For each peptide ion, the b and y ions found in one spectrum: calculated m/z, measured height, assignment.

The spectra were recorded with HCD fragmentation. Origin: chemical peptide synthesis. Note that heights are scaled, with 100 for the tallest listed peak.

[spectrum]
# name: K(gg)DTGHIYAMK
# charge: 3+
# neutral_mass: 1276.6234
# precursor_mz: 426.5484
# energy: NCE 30
mass/charge & RelativeIntensity (%) & Annotation \\
147.1128 & 73 & y1 \\
278.1533 & 46 & y2 \\
327.1537 & 11 & b5 2+ \\
349.1904 & 40 & y3 \\
358.1721 & 3 & b2 \\
381.7020 & 29 & y6 2+ \\
383.6957 & 5 & b6 2+ \\
410.2127 & 17 & y7 2+ \\
459.2198 & 11 & b3 \\
460.7366 & 57 & y8 2+ \\
465.2274 & 3 & b7 2+ \\
500.7460 & 8 & b8 2+ \\
512.2537 & 100 & y4 \\
516.2413 & 3 & b4 \\
518.2501 & 83 & y9 2+ \\
625.3378 & 57 & y5 \\
653.3002 & 15 & b5 \\
762.3967 & 8 & y6 \\
766.3842 & 4 & b6 \\
819.4182 & 12 & y7 \\
920.4658 & 15 & y8 \\
1000.4847 & 4 & b8 \\
1035.4928 & 16 & y9 \\

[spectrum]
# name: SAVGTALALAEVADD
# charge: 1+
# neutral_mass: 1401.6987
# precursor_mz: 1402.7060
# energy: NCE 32
mass/charge & RelativeIntensity (%) & Annotation \\
159.0764 & 7 & b2 \\
258.1448 & 9 & b3 \\
416.2140 & 17 & b5 \\
487.2511 & 45 & b6 \\
600.3351 & 58 & b7 \\
671.3723 & 100 & b8 \\
784.4564 & 35 & b9 \\
855.4935 & 25 & b10 \\
984.5360 & 12 & b11 \\

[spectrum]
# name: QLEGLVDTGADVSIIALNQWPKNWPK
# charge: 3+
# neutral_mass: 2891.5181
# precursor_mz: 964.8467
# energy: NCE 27
mass/charge & RelativeIntensity (%) & Annotation \\
147.1128 & 11 & y1 \\
242.1499 & 33 & b2 \\
244.1656 & 26 & y2 \\
371.1925 & 22 & b3 \\
541.2980 & 30 & b5 \\
640.3665 & 15 & b6 \\
747.9144 & 19 & y12 2+ \\
769.4355 & 30 & y6 \\
804.4565 & 11 & y13 2+ \\
847.9725 & 7 & y14 2+ \\
856.4411 & 11 & b8 \\
955.0201 & 19 & y16 2+ \\
955.5148 & 30 & y7 \\
990.5387 & 11 & y17 2+ \\
1019.0494 & 56 & y18 2+ \\
1069.5732 & 48 & y19 2+ \\
1127.0868 & 100 & y20 2+ \\
1176.6210 & 100 & y21 2+ \\
1197.6163 & 26 & y9 \\
1198.5950 & 19 & b12 \\
1261.6737 & 48 & y23 2+ \\
1310.7004 & 22 & y10 \\
1326.1951 & 26 & y24 2+ \\
1381.7375 & 22 & y11 \\
1382.7371 & 19 & y25 2+ \\
1494.8217 & 15 & y12 \\

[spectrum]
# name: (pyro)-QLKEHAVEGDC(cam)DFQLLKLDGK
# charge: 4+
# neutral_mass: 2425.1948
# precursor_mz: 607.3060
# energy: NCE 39
mass/charge & RelativeIntensity (%) & Annotation \\
147.1128 & 38 & y1 \\
204.1343 & 100 & y2 \\
207.1115 & 2 & b5 3+ \\
225.1234 & 6 & b2 \\
280.6738 & 2 & y5 2+ \\
310.1635 & 75 & b5 2+ \\
319.1612 & 60 & y3 \\
337.2158 & 5 & y6 2+ \\
345.6821 & 28 & b6 2+ \\
353.2183 & 10 & b3 \\
395.2163 & 9 & b7 2+ \\
432.2453 & 57 & y4 \\
459.7376 & 7 & b8 2+ \\
482.2609 & 19 & b4 \\
488.2484 & 7 & b9 2+ \\
531.3213 & 3 & y9 2+ \\
545.7618 & 25 & b10 2+ \\
560.3402 & 51 & y5 \\
588.8348 & 2 & y10 2+ \\
619.3198 & 56 & b5 \\
625.7772 & 2 & b11 2+ \\
668.8501 & 2 & y11 2+ \\
673.4243 & 31 & y6 \\
683.2906 & 17 & b12 2+ \\
690.3569 & 51 & b6 \\
754.8743 & 2 & y13 2+ \\
786.5084 & 22 & y7 \\
789.4254 & 24 & b7 \\
914.5670 & 4 & y8 \\
918.4680 & 11 & b8 \\
975.4894 & 2 & b9 \\
1061.6354 & 2 & y9 \\
1090.5164 & 9 & b10 \\
1176.6624 & 2 & y10 \\
1365.5740 & 4 & b12 \\

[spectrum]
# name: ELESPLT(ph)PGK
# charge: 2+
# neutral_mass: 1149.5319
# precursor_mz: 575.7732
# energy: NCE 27
mass/charge & RelativeIntensity (%) & Annotation \\
147.1128 & 13 & y1 \\
243.1339 & 25 & b2 \\
301.1870 & 49 & y3 \\
346.6726 & 21 & y6 2+ \\
372.1765 & 7 & b3 \\
390.1886 & 23 & y7 2+ \\
482.2010 & 16 & y4 \\
595.2851 & 9 & y5 \\
692.3379 & 100 & y6 \\
779.3699 & 42 & y7 \\
908.4125 & 19 & y8 \\

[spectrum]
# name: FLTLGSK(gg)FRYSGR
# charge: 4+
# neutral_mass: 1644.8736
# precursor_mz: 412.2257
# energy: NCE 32
mass/charge & RelativeIntensity (%) & Annotation \\
175.1190 & 3 & y1 \\
232.1404 & 1 & y2 \\
261.1598 & 8 & b2 \\
319.1725 & 2 & y3 \\
319.6721 & 2 & y5 2+ \\
362.2074 & 3 & b3 \\
372.1966 & 2 & y8 3+ \\
393.2063 & 17 & y6 2+ \\
482.2358 & 4 & y4 \\
514.2752 & 6 & y7 2+ \\
557.7913 & 38 & y8 2+ \\
586.3020 & 100 & y9 2+ \\
642.8440 & 29 & y10 2+ \\
693.3679 & 13 & y11 2+ \\

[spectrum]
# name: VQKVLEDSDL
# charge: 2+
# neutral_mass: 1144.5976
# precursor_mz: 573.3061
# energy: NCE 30
mass/charge & RelativeIntensity (%) & Annotation \\
132.1019 & 66 & y1 \\
228.1343 & 100 & b2 \\
247.1288 & 62 & y2 \\
334.1609 & 10 & y3 \\
349.2158 & 2 & b6 2+ \\
356.2292 & 17 & b3 \\
406.7292 & 8 & b7 2+ \\
449.1878 & 5 & y4 \\
450.2453 & 4 & b8 2+ \\
455.2976 & 41 & b4 \\
507.7588 & 39 & b9 2+ \\
523.7719 & 5 & y9 2+ \\
568.3817 & 26 & b5 \\
578.2304 & 11 & y5 \\
691.3145 & 9 & y6 \\
697.4243 & 19 & b6 \\
790.3829 & 4 & y7 \\
812.4512 & 12 & b7 \\
899.4833 & 13 & b8 \\
918.4778 & 60 & y8 \\
1014.5102 & 49 & b9 \\
1046.5364 & 12 & y9 \\

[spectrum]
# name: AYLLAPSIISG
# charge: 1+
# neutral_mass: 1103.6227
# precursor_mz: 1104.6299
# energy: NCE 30
mass/charge & RelativeIntensity (%) & Annotation \\
163.0713 & 2 & y2 \\
235.1077 & 40 & b2 \\
276.1554 & 6 & y3 \\
348.1918 & 100 & b3 \\
389.2395 & 2 & y4 \\
461.2758 & 50 & b4 \\
476.2715 & 2 & y5 \\
532.3130 & 44 & b5 \\
573.3243 & 92 & y6 \\
629.3657 & 4 & b6 \\
644.3614 & 16 & y7 \\
716.3978 & 8 & b7 \\
829.4818 & 8 & b8 \\
942.5659 & 3 & b9 \\

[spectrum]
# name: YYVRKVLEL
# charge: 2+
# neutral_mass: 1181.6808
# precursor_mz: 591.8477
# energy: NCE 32
mass/charge & RelativeIntensity (%) & Annotation \\
132.1019 & 28 & y1 \\
261.1445 & 20 & y2 \\
327.1339 & 50 & b2 \\
374.2286 & 7 & y3 \\
405.2371 & 19 & b6 2+ \\
426.2024 & 4 & b3 \\
428.7844 & 9 & y7 2+ \\
461.7791 & 33 & b7 2+ \\
510.3160 & 31 & y8 2+ \\
526.3004 & 61 & b8 2+ \\
582.3035 & 22 & b4 \\
710.3984 & 46 & b5 \\
757.4930 & 20 & y6 \\
809.4669 & 91 & b6 \\
856.5615 & 70 & y7 \\
922.5509 & 100 & b7 \\
1019.6248 & 31 & y8 \\
1051.5935 & 26 & b8 \\

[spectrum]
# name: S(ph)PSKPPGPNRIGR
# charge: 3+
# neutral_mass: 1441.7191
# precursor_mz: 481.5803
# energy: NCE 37
mass/charge & RelativeIntensity (%) & Annotation \\
175.1190 & 4 & y1 \\
232.1404 & 1 & y2 \\
265.0584 & 1 & b2 \\
345.2245 & 2 & y3 \\
385.2250 & 4 & y7 2+ \\
433.7514 & 40 & y8 2+ \\
482.2778 & 100 & y9 2+ \\
546.3253 & 16 & y10 2+ \\
589.8412 & 7 & y11 2+ \\
769.4427 & 2 & y7 \\
866.4955 & 5 & y8 \\

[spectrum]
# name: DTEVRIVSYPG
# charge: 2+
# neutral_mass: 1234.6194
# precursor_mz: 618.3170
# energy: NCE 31
mass/charge & RelativeIntensity (%) & Annotation \\
173.0921 & 100 & y2 \\
217.0819 & 2 & b2 \\
336.1554 & 5 & y3 \\
346.1245 & 1 & b3 \\
450.7429 & 1 & b8 2+ \\
601.2940 & 2 & b5 \\
714.3781 & 2 & b6 \\
791.4410 & 1 & y7 \\
813.4465 & 7 & b7 \\
890.5094 & 2 & y8 \\
900.4785 & 15 & b8 \\
1019.5520 & 2 & y9 \\
1063.5419 & 50 & b9 \\

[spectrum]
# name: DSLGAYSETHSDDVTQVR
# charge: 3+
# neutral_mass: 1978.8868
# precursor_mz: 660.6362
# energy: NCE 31
mass/charge & RelativeIntensity (%) & Annotation \\
175.1190 & 22 & y1 \\
203.0663 & 16 & b2 \\
373.1718 & 10 & b4 \\
503.2936 & 9 & y4 \\
528.7571 & 20 & y9 2+ \\
579.2809 & 17 & y10 2+ \\
602.3621 & 12 & y5 \\
687.3182 & 38 & y12 2+ \\
717.3890 & 13 & y6 \\
768.8499 & 48 & y13 2+ \\
804.3685 & 32 & y14 2+ \\
832.4159 & 9 & y7 \\
832.8792 & 100 & y15 2+ \\
889.4212 & 17 & y16 2+ \\
919.4479 & 38 & y8 \\
1056.5068 & 21 & y9 \\
1157.5546 & 13 & y10 \\

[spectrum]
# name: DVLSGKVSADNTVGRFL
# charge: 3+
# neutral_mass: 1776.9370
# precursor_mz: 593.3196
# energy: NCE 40
mass/charge & RelativeIntensity (%) & Annotation \\
132.1019 & 9 & y1 \\
215.1026 & 74 & b2 \\
279.1703 & 13 & y2 \\
328.1867 & 10 & b3 \\
415.2187 & 3 & b4 \\
435.2714 & 4 & y3 \\
492.2929 & 100 & y4 \\
591.3613 & 64 & y5 \\
653.8593 & 4 & y12 2+ \\
682.3701 & 4 & y13 2+ \\
692.4090 & 22 & y6 \\
699.4036 & 6 & b7 \\
725.8860 & 2 & y14 2+ \\
782.4281 & 3 & y15 2+ \\
806.4519 & 39 & y7 \\
921.4789 & 16 & y8 \\
972.4996 & 5 & b10 \\
992.5160 & 15 & y9 \\
1079.5480 & 69 & y10 \\
1178.6165 & 31 & y11 \\

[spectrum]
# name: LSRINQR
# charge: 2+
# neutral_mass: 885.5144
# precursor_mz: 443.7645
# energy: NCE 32
mass/charge & RelativeIntensity (%) & Annotation \\
175.1190 & 100 & y1 \\
201.1234 & 18 & b2 \\
292.6794 & 4 & b5 2+ \\
303.1775 & 11 & y2 \\
343.7065 & 10 & y5 2+ \\
357.2245 & 24 & b3 \\
387.2225 & 17 & y6 2+ \\
417.2205 & 35 & y3 \\
470.3085 & 6 & b4 \\
530.3045 & 65 & y4 \\
584.3515 & 33 & b5 \\
712.4100 & 28 & b6 \\